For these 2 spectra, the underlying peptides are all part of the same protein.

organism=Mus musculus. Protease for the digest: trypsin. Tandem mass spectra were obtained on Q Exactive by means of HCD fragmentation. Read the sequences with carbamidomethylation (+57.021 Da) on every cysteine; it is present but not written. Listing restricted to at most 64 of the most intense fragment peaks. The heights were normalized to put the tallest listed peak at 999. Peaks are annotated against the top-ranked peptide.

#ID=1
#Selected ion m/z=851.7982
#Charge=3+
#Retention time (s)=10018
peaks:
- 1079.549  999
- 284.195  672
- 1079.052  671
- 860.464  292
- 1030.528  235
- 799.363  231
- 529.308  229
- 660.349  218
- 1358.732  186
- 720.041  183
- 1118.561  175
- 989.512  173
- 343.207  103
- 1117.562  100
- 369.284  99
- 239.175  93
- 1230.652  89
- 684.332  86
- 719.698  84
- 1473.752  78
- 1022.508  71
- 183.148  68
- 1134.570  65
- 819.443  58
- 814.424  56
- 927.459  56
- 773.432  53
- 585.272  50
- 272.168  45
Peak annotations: {"y2 +PR": 272.168, "y3 +A": 343.207, "y5 +SV": 529.308, "y6 +M": 660.349, "y7 +L": 773.432, "y8 +S": 860.464, "y9 +E": 989.512, "y10 +Q": 1117.562, "y11 +L": 1230.652, "y12 +K": 1358.732, "y13 +D": 1473.752, "y18^2": 1030.528, "y19^2 +P": 1079.052, "b3 +LGI": 284.195, "int. PPENFV": 684.332, "y19^2+i": 1079.549}
Best match: LGILPPENFVDKLQESLMSVAPR
Estimated confidence: 99%

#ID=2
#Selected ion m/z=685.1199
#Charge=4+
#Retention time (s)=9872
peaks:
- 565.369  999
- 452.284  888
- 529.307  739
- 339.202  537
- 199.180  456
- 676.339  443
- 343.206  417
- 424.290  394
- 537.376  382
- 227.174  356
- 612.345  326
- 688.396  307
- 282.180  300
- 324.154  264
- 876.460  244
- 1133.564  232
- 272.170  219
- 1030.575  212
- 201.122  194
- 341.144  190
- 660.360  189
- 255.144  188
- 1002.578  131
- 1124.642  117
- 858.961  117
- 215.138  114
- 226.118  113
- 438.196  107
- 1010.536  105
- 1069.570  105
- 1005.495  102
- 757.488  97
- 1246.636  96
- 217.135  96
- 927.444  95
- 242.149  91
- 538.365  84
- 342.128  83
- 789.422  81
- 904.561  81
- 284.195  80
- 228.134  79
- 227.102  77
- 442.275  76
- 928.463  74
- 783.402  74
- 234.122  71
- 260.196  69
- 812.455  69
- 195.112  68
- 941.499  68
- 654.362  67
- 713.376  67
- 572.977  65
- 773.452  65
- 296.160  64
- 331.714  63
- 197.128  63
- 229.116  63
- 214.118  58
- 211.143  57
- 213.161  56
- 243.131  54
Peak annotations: {"y2 +PR": 272.170, "y3 +A": 343.206, "y4 +V": 442.275, "y5 +S": 529.307, "y6 +M(ox)": 676.339, "y7 +L": 789.422, "y8 +S": 876.460, "y9 +E": 1005.495, "y10 +Q": 1133.564, "y11 +L": 1246.636, "b3 +PAL": 282.180, "b4 +G": 339.202, "b5 +I": 452.284, "b6 +L": 565.369, "y2-NH3": 255.144, "y6-CH4SO": 612.345, "y8-CH4SO": 812.455, "y9-CH4SO": 941.499, "a5": 424.290, "a6": 537.376, "int. PP": 195.112, "int. IL-CO": 199.180, "int. SL": 201.122, "int. LP": 211.143, "int. PE": 227.102, "int. IL": 227.174, "int. LQ": 242.149, "int. LGI": 284.195, "int. PPE": 324.154, "int. PEN": 341.144, "int. PPEN": 438.196}
Best match: PALGILPPENFVDKLQESLM(ox)SVAPR
Estimated confidence: 99%

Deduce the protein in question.
4-aminobutyrate aminotransferase, mitochondrial (Abat, P61922).

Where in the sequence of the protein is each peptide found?
PALGILPPENFVDKLQESLMSVAPR (129-153), LGILPPENFVDKLQESLMSVAPR (131-153).

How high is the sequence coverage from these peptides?
25 of its 500 residues (5%).